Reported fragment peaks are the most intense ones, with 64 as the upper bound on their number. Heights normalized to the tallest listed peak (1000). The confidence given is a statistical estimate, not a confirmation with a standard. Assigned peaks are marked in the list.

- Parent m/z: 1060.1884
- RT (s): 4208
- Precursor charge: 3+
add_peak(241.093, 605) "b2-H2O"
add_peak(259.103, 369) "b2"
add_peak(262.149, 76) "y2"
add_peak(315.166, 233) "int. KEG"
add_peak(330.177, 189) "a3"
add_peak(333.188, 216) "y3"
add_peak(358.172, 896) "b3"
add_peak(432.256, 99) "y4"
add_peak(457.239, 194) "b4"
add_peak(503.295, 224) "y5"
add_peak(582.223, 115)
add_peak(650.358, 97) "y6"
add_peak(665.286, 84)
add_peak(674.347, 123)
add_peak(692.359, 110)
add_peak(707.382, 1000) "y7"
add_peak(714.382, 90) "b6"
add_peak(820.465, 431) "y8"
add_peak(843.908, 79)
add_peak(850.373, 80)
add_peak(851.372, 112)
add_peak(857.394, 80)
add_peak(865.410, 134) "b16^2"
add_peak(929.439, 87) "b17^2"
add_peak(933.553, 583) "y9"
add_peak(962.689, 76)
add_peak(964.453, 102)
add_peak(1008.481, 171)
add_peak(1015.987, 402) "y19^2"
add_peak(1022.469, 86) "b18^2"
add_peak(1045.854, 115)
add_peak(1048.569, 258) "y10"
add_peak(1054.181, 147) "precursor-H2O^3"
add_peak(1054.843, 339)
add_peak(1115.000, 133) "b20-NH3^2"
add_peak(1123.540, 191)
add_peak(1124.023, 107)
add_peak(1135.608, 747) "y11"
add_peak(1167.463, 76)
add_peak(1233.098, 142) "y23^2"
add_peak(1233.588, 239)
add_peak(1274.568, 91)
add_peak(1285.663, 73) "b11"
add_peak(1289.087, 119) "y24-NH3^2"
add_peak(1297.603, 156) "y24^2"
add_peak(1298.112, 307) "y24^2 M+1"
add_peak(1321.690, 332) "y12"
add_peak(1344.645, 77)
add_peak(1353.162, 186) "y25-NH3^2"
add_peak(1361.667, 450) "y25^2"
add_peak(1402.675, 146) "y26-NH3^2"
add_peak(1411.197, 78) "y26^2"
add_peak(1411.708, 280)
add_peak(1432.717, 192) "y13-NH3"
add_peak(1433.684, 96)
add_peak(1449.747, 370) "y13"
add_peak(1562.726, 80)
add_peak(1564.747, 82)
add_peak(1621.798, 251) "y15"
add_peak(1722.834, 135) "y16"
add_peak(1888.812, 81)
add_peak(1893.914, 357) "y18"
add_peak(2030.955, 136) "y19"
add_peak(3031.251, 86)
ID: [+43.0058]-SQVVKEGYTIHGNTGDQWSDLLGFAVASR - highly likely, 85% or other - less likely, 15%
Chemical formula: C139H212N40O46 | Matched intensity: 78% | Backbone bonds with an ion: 21 of 28 | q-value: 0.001 | Observed mass: 3177.543 Da | Residues the ladder does not order: S1-Q2, G7-I10, G12-N13, G15-D16, S28-R29

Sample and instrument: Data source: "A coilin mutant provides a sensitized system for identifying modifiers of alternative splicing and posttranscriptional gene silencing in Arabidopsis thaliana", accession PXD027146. The sample material stems from Arabidopsis thaliana. Recorded for this sample: strain: Col-0; material: seedlings; time: 2 weeks old. Proteins were digested with trypsin. The mass spectrometer used was Q Exactive, with HCD as the fragmentation method.